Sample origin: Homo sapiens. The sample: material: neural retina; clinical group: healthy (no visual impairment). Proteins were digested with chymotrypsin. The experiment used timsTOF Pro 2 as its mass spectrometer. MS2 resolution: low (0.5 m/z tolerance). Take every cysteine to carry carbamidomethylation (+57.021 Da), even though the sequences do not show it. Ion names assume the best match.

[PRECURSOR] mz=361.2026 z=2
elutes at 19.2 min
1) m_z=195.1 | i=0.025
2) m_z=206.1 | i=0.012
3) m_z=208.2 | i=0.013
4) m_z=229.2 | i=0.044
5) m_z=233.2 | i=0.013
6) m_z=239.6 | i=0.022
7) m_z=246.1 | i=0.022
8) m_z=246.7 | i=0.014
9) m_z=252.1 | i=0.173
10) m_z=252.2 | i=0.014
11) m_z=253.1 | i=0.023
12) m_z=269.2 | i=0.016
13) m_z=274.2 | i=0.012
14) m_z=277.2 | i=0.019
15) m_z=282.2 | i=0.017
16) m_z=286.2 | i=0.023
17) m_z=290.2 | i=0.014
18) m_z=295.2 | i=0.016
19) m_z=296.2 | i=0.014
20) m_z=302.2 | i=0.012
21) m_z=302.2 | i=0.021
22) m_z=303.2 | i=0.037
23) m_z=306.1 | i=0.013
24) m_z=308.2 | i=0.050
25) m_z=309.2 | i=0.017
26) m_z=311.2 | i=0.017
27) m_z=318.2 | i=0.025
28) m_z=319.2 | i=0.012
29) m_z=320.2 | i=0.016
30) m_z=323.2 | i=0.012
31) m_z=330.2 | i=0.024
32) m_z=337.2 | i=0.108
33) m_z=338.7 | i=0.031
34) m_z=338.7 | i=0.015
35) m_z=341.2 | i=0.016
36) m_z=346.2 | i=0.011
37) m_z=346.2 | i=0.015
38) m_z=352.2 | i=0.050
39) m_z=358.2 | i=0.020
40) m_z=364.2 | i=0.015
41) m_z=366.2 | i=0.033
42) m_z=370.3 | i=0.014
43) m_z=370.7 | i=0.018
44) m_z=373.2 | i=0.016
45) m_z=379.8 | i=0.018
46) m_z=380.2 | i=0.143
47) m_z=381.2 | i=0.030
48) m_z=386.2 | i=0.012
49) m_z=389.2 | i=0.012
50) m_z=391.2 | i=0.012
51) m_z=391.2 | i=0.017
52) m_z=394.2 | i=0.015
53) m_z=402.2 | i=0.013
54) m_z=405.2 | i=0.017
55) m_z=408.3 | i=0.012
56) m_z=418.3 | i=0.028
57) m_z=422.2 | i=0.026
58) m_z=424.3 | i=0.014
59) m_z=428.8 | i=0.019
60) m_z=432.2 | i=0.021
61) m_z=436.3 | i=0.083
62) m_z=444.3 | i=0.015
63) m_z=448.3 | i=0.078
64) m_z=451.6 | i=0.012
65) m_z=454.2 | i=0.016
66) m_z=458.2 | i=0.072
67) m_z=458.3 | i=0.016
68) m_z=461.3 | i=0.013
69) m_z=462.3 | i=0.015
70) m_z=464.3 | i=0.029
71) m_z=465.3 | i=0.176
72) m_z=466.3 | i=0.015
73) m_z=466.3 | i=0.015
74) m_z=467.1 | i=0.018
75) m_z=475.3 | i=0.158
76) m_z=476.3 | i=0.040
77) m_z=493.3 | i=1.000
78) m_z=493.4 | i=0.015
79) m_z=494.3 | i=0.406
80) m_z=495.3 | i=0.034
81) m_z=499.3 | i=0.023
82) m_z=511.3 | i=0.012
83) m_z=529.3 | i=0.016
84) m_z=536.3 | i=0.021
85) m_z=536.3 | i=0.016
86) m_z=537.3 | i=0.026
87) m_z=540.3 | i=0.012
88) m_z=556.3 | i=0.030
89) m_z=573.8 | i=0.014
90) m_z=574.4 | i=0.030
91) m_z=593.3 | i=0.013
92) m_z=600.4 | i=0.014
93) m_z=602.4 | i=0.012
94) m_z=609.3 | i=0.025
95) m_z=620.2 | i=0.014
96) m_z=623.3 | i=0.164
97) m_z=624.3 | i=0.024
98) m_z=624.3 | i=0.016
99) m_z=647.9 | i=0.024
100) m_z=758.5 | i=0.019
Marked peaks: y2 (229.2), y3 (286.2), b2 (195.1), b3 (308.2), b4 (436.3), b5 (493.3), b4-18 (418.3), b5-18 (475.3), a5 (465.3)
Call: HGIQGPI
Assignment confidence: favoured, 75%